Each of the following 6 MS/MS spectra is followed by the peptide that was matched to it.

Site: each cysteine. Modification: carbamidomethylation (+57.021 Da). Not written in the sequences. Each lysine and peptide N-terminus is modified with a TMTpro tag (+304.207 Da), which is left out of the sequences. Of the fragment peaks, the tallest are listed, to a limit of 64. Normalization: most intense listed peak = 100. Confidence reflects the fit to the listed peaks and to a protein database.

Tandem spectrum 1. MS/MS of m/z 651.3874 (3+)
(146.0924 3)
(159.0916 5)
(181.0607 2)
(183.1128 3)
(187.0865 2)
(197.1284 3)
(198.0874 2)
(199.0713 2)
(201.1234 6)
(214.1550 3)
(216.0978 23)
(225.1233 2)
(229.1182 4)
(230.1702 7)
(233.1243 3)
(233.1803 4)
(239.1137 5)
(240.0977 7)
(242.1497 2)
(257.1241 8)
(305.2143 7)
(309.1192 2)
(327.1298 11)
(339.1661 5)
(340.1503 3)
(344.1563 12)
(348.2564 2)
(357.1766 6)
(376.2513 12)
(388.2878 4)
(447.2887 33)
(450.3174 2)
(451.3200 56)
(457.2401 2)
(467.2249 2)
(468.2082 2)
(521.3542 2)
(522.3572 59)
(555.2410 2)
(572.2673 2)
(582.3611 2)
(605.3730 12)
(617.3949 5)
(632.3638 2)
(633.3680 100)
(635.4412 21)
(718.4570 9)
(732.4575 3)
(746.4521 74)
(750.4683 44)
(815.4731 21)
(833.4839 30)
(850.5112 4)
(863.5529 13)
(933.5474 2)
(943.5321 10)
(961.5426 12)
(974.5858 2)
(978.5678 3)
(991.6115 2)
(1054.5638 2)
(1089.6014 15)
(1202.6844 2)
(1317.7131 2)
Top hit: AAWISQQIDLAK
Confidence in the match: 99%
Calculated mass: 1951.1388 Da
Fragment matches:
(146.0924 3) unassigned
(159.0916 5) W immonium
(181.0607 2) unassigned
(183.1128 3) IS-H2O internal
(187.0865 2) unassigned
(197.1284 3) unassigned
(198.0874 2) SQ-H2O internal
(199.0713 2) unassigned
(201.1234 6) IS internal
(214.1550 3) QI-CO internal
(216.0978 23) SQ internal
(225.1233 2) unassigned
(229.1182 4) ID internal
(230.1702 7) unassigned
(233.1243 3) unassigned
(233.1803 4) unassigned
(239.1137 5) unassigned
(240.0977 7) unassigned
(242.1497 2) QI internal
(257.1241 8) QQ internal
(305.2143 7) whole tag
(309.1192 2) unassigned
(327.1298 11) unassigned
(339.1661 5) unassigned
(340.1503 3) unassigned
(344.1563 12) SQQ internal
(348.2564 2) a1
(357.1766 6) QID internal
(376.2513 12) b1
(388.2878 4) unassigned
(447.2887 33) b2
(450.3174 2) unassigned
(451.3200 56) y1
(457.2401 2) ISQQ internal
(467.2249 2) unassigned
(468.2082 2) unassigned
(521.3542 2) unassigned
(522.3572 59) y2
(555.2410 2) unassigned
(572.2673 2) unassigned
(582.3611 2) unassigned
(605.3730 12) a3
(617.3949 5) unassigned
(632.3638 2) unassigned
(633.3680 100) b3
(635.4412 21) y3
(718.4570 9) a4
(732.4575 3) y4-H2O
(746.4521 74) b4
(750.4683 44) y4
(815.4731 21) b5-H2O
(833.4839 30) b5
(850.5112 4) unassigned
(863.5529 13) y5
(933.5474 2) a6
(943.5321 10) b6-H2O
(961.5426 12) b6
(974.5858 2) y6-NH3
(978.5678 3) unassigned
(991.6115 2) y6
(1054.5638 2) unassigned
(1089.6014 15) b7
(1202.6844 2) b8
(1317.7131 2) b9

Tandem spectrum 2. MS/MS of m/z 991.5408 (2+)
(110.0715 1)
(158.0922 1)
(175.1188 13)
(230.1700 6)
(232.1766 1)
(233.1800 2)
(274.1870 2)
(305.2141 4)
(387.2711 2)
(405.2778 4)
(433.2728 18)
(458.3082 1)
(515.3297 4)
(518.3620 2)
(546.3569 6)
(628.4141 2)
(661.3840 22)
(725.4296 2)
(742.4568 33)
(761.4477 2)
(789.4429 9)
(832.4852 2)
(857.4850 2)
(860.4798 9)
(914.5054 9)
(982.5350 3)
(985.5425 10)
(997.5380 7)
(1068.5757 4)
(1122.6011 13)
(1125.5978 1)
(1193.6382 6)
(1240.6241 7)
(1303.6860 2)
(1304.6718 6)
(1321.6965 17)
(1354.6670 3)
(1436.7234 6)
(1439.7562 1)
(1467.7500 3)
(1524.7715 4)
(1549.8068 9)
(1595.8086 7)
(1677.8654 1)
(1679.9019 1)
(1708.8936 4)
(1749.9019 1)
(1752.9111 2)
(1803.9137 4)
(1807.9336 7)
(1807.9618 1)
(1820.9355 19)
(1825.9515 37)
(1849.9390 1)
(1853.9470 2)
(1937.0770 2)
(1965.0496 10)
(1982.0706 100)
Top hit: QLDQAHAGDNLGALVR
Confidence in the match: 99%
Calculated mass: 1981.0666 Da
Fragment matches:
(110.0715 1) H immonium
(158.0922 1) y1-NH3
(175.1188 13) y1
(230.1700 6) unassigned
(232.1766 1) unassigned
(233.1800 2) unassigned
(274.1870 2) y2
(305.2141 4) whole tag
(387.2711 2) y3
(405.2778 4) a1
(433.2728 18) b1
(458.3082 1) y4
(515.3297 4) y5
(518.3620 2) a2
(546.3569 6) b2
(628.4141 2) y6
(661.3840 22) b3
(725.4296 2) y7-NH3
(742.4568 33) y7
(761.4477 2) a4
(789.4429 9) b4
(832.4852 2) a5
(857.4850 2) y8
(860.4798 9) b5
(914.5054 9) y9
(982.5350 3) prec-H2O++
(985.5425 10) y10
(997.5380 7) b6
(1068.5757 4) b7
(1122.6011 13) y11
(1125.5978 1) b8
(1193.6382 6) y12
(1240.6241 7) b9
(1303.6860 2) y13-H2O
(1304.6718 6) y13-NH3
(1321.6965 17) y13
(1354.6670 3) b10
(1436.7234 6) y14
(1439.7562 1) a11
(1467.7500 3) b11
(1524.7715 4) b12
(1549.8068 9) y15
(1595.8086 7) b13
(1677.8654 1) unassigned
(1679.9019 1) unassigned
(1708.8936 4) b14
(1749.9019 1) unassigned
(1752.9111 2) unassigned
(1803.9137 4) unassigned
(1807.9336 7) unassigned
(1807.9618 1) b15
(1820.9355 19) unassigned
(1825.9515 37) unassigned
(1849.9390 1) unassigned
(1853.9470 2) unassigned
(1937.0770 2) unassigned
(1965.0496 10) unassigned
(1982.0706 100) prec

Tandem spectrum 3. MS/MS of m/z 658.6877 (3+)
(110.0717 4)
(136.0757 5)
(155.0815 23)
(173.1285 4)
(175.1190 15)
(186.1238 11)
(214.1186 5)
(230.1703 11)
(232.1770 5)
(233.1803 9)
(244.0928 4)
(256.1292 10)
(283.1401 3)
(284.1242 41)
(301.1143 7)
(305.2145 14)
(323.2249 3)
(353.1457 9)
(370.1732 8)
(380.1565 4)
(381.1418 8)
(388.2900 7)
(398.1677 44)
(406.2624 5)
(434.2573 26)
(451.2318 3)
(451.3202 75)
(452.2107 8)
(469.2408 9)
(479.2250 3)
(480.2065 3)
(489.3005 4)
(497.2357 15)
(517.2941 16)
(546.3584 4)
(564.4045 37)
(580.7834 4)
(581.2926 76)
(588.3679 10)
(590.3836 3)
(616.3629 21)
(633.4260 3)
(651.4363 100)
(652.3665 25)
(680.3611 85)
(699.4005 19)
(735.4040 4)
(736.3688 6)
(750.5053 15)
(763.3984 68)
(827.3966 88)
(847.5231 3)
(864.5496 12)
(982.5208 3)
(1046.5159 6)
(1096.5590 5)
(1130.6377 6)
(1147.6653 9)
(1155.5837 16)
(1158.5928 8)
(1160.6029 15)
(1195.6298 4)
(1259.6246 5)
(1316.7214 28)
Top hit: EM[Oxidation]VM[Oxidation]PGENVSLK
Confidence in the match: 99%
Calculated mass: 1973.0459 Da
Fragment matches:
(110.0717 4) unassigned
(136.0757 5) unassigned
(155.0815 23) PG internal
(173.1285 4) unassigned
(175.1190 15) unassigned
(186.1238 11) NV-CO internal
(214.1186 5) NV internal
(230.1703 11) unassigned
(232.1770 5) unassigned
(233.1803 9) unassigned
(244.0928 4) EN internal
(256.1292 10) unassigned
(283.1401 3) unassigned
(284.1242 41) PGE internal
(301.1143 7) GEN internal
(305.2145 14) whole tag
(323.2249 3) unassigned
(353.1457 9) unassigned
(370.1732 8) unassigned
(380.1565 4) unassigned
(381.1418 8) unassigned
(388.2900 7) unassigned
(398.1677 44) PGEN internal
(406.2624 5) a1
(434.2573 26) b1
(451.2318 3) unassigned
(451.3202 75) y1
(452.2107 8) unassigned
(469.2408 9) unassigned
(479.2250 3) unassigned
(480.2065 3) unassigned
(489.3005 4) unassigned
(497.2357 15) PGENV internal
(517.2941 16) y7-NH3++
(546.3584 4) unassigned
(564.4045 37) y2
(580.7834 4) unassigned
(581.2926 76) b2
(588.3679 10) unassigned
(590.3836 3) unassigned
(616.3629 21) b3-CH4SO
(633.4260 3) y3-H2O
(651.4363 100) y3
(652.3665 25) a3
(680.3611 85) b3
(699.4005 19) unassigned
(735.4040 4) unassigned
(736.3688 6) unassigned
(750.5053 15) y4
(763.3984 68) b4-CH4SO
(827.3966 88) b4
(847.5231 3) y5-NH3
(864.5496 12) y5
(982.5208 3) unassigned
(1046.5159 6) b7-CH4SO
(1096.5590 5) unassigned
(1130.6377 6) y8-NH3
(1147.6653 9) y8
(1155.5837 16) unassigned
(1158.5928 8) unassigned
(1160.6029 15) unassigned
(1195.6298 4) unassigned
(1259.6246 5) b9-CH4SO
(1316.7214 28) unassigned

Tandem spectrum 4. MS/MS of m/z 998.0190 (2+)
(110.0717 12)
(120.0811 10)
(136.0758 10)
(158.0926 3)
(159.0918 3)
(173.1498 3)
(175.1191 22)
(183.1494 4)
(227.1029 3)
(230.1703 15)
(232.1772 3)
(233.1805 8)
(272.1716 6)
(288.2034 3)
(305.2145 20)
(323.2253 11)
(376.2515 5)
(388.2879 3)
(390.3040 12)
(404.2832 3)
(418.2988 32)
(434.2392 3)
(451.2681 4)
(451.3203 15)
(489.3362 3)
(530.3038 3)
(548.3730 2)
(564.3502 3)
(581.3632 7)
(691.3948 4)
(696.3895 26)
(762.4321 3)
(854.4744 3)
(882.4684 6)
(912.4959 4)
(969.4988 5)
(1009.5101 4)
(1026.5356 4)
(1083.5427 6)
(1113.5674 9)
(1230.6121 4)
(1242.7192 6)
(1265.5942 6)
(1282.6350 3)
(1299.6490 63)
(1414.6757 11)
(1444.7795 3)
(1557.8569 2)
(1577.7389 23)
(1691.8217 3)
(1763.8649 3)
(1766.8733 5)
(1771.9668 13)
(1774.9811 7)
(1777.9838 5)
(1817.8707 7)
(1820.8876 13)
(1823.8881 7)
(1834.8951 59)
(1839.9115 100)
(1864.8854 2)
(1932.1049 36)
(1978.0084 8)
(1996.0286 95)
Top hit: LYDWSNFNSLYLR
Confidence in the match: 99%
Calculated mass: 1994.0223 Da
Fragment matches:
(110.0717 12) unassigned
(120.0811 10) F immonium
(136.0758 10) Y immonium
(158.0926 3) y1-NH3
(159.0918 3) W immonium
(173.1498 3) unassigned
(175.1191 22) y1
(183.1494 4) unassigned
(227.1029 3) unassigned
(230.1703 15) unassigned
(232.1772 3) unassigned
(233.1805 8) unassigned
(272.1716 6) unassigned
(288.2034 3) y2
(305.2145 20) whole tag
(323.2253 11) unassigned
(376.2515 5) unassigned
(388.2879 3) unassigned
(390.3040 12) a1
(404.2832 3) unassigned
(418.2988 32) b1
(434.2392 3) y3-NH3
(451.2681 4) y3
(451.3203 15) unassigned
(489.3362 3) unassigned
(530.3038 3) unassigned
(548.3730 2) unassigned
(564.3502 3) y4
(581.3632 7) b2
(691.3948 4) unassigned
(696.3895 26) b3
(762.4321 3) unassigned
(854.4744 3) a4
(882.4684 6) b4
(912.4959 4) y7
(969.4988 5) b5
(1009.5101 4) y8-NH3
(1026.5356 4) y8
(1083.5427 6) b6
(1113.5674 9) y9
(1230.6121 4) b7
(1242.7192 6) unassigned
(1265.5942 6) unassigned
(1282.6350 3) unassigned
(1299.6490 63) y10
(1414.6757 11) y11
(1444.7795 3) unassigned
(1557.8569 2) unassigned
(1577.7389 23) y12
(1691.8217 3) unassigned
(1763.8649 3) unassigned
(1766.8733 5) unassigned
(1771.9668 13) unassigned
(1774.9811 7) unassigned
(1777.9838 5) unassigned
(1817.8707 7) unassigned
(1820.8876 13) unassigned
(1823.8881 7) unassigned
(1834.8951 59) unassigned
(1839.9115 100) unassigned
(1864.8854 2) unassigned
(1932.1049 36) unassigned
(1978.0084 8) unassigned
(1996.0286 95) unassigned

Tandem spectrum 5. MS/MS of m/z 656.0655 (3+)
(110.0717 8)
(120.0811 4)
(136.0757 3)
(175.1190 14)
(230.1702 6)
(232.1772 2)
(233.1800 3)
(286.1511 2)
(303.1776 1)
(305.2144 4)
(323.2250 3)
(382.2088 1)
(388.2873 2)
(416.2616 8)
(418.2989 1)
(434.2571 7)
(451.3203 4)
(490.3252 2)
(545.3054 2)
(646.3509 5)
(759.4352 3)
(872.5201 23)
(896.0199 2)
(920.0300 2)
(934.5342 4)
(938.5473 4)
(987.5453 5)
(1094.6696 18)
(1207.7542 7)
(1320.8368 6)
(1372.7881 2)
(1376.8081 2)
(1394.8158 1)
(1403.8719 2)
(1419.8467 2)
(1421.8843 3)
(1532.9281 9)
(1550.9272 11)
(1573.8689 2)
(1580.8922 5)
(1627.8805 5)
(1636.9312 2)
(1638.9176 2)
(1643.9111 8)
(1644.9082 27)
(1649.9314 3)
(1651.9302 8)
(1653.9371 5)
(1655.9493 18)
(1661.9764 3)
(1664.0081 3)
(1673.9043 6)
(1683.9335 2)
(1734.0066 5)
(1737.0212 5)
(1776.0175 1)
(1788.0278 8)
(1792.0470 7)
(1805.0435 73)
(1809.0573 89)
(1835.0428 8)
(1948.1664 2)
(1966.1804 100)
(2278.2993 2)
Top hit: ELKDLLTELQR
Confidence in the match: 99%
Calculated mass: 1965.1756 Da
Fragment matches:
(110.0717 8) unassigned
(120.0811 4) unassigned
(136.0757 3) unassigned
(175.1190 14) y1
(230.1702 6) unassigned
(232.1772 2) unassigned
(233.1800 3) unassigned
(286.1511 2) y2-NH3
(303.1776 1) y2
(305.2144 4) whole tag
(323.2250 3) unassigned
(382.2088 1) unassigned
(388.2873 2) unassigned
(416.2616 8) y3
(418.2989 1) unassigned
(434.2571 7) b1
(451.3203 4) unassigned
(490.3252 2) b3++
(545.3054 2) y4
(646.3509 5) y5
(759.4352 3) y6
(872.5201 23) y7
(896.0199 2) unassigned
(920.0300 2) unassigned
(934.5342 4) unassigned
(938.5473 4) unassigned
(987.5453 5) y8
(1094.6696 18) b4
(1207.7542 7) b5
(1320.8368 6) b6
(1372.7881 2) unassigned
(1376.8081 2) unassigned
(1394.8158 1) unassigned
(1403.8719 2) b7-H2O
(1419.8467 2) y9
(1421.8843 3) b7
(1532.9281 9) y10
(1550.9272 11) b8
(1573.8689 2) unassigned
(1580.8922 5) unassigned
(1627.8805 5) unassigned
(1636.9312 2) unassigned
(1638.9176 2) unassigned
(1643.9111 8) unassigned
(1644.9082 27) unassigned
(1649.9314 3) unassigned
(1651.9302 8) unassigned
(1653.9371 5) unassigned
(1655.9493 18) unassigned
(1661.9764 3) unassigned
(1664.0081 3) b9
(1673.9043 6) unassigned
(1683.9335 2) unassigned
(1734.0066 5) unassigned
(1737.0212 5) unassigned
(1776.0175 1) unassigned
(1788.0278 8) unassigned
(1792.0470 7) unassigned
(1805.0435 73) unassigned
(1809.0573 89) unassigned
(1835.0428 8) unassigned
(1948.1664 2) unassigned
(1966.1804 100) prec
(2278.2993 2) unassigned

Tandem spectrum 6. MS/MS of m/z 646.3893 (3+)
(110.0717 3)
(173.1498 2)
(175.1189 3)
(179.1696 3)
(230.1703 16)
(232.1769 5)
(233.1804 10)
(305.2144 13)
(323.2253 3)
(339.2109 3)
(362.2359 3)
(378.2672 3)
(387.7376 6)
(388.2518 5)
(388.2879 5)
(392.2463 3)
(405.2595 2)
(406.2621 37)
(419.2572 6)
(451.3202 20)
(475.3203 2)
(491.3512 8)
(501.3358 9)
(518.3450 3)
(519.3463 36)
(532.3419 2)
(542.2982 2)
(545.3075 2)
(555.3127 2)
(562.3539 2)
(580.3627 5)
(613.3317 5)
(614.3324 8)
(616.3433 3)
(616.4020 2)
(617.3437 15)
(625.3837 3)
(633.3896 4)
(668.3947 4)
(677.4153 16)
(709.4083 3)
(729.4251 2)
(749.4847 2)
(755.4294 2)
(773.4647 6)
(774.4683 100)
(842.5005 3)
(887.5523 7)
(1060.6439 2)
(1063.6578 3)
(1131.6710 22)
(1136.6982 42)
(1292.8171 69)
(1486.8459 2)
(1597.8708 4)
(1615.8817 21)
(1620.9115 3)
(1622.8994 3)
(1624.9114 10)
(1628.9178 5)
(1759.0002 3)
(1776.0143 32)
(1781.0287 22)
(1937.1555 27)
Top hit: NLTYKEEK
Confidence in the match: 90%
Calculated mass: 1936.1451 Da
Fragment matches:
(110.0717 3) unassigned
(173.1498 2) unassigned
(175.1189 3) unassigned
(179.1696 3) unassigned
(230.1703 16) unassigned
(232.1769 5) unassigned
(233.1804 10) unassigned
(305.2144 13) whole tag
(323.2253 3) unassigned
(339.2109 3) unassigned
(362.2359 3) unassigned
(378.2672 3) unassigned
(387.7376 6) unassigned
(388.2518 5) unassigned
(388.2879 5) unassigned
(392.2463 3) unassigned
(405.2595 2) unassigned
(406.2621 37) unassigned
(419.2572 6) b1
(451.3202 20) y1
(475.3203 2) unassigned
(491.3512 8) unassigned
(501.3358 9) unassigned
(518.3450 3) unassigned
(519.3463 36) unassigned
(532.3419 2) b2
(542.2982 2) unassigned
(545.3075 2) unassigned
(555.3127 2) unassigned
(562.3539 2) y2-H2O
(580.3627 5) y2
(613.3317 5) unassigned
(614.3324 8) unassigned
(616.3433 3) unassigned
(616.4020 2) unassigned
(617.3437 15) unassigned
(625.3837 3) unassigned
(633.3896 4) b3
(668.3947 4) unassigned
(677.4153 16) unassigned
(709.4083 3) y3
(729.4251 2) unassigned
(749.4847 2) unassigned
(755.4294 2) unassigned
(773.4647 6) unassigned
(774.4683 100) unassigned
(842.5005 3) unassigned
(887.5523 7) unassigned
(1060.6439 2) unassigned
(1063.6578 3) unassigned
(1131.6710 22) unassigned
(1136.6982 42) unassigned
(1292.8171 69) unassigned
(1486.8459 2) b7
(1597.8708 4) unassigned
(1615.8817 21) unassigned
(1620.9115 3) unassigned
(1622.8994 3) unassigned
(1624.9114 10) unassigned
(1628.9178 5) unassigned
(1759.0002 3) unassigned
(1776.0143 32) unassigned
(1781.0287 22) unassigned
(1937.1555 27) prec

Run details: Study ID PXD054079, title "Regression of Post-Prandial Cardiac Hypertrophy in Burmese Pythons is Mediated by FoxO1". Sample from Python bivittatus. The sample was digested using trypsin. For these measurements the instrument was Q Exactive HF-X. Fragment peaks have been charge-reduced to 1+ wherever their charge could be determined.